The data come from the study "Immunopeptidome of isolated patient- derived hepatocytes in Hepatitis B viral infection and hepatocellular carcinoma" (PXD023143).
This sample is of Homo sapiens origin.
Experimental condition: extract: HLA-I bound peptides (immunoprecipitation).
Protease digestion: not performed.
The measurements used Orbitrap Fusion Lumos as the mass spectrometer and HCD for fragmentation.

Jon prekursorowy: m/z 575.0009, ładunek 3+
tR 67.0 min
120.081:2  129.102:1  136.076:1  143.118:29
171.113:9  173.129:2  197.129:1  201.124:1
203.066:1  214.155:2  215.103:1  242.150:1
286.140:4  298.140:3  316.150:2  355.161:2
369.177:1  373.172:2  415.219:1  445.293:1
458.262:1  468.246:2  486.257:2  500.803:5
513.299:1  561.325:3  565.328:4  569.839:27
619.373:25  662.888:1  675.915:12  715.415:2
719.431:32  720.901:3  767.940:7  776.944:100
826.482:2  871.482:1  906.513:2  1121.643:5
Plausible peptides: {"AVDSLVPIGRGQRELI": "90%"}
Modified residues: none | Chemical formula: C75H131N23O23 | Mass error: +1.2 ppm | Backbone bonds with an ion: 7 of 15 | Protein: ATP synthase F(1) complex subunit alpha, mitochondrial (ATP5F1A, P25705) | Location: 195-210 | Species: Homo sapiens | Precursor neutral mass: 1721.981 Da | Residues the ladder does not order: P7-R10, G11-I16
Peaks accounted for:
a2 143.118
b2 171.113
internal SL-CO 173.129
internal VP 197.129
internal SL 201.124
internal DS 203.066
internal VD 215.103
b3 286.140
internal DSL-H2O 298.140
internal DSL 316.150
b4-H2O 355.161
b4 373.172
internal VDSL 415.219
a5 458.262
b5-H2O 468.246
b5 486.257
y4-NH3 513.299
y10-NH3(2+) 561.325
y10(2+) 569.839
y11(2+) 619.373
y12(2+) 675.915
y6 715.415
y13(2+) 719.431
y14-H2O(2+) 767.940
y14(2+) 776.944
y15(2+) 826.482
y10-NH3 1121.643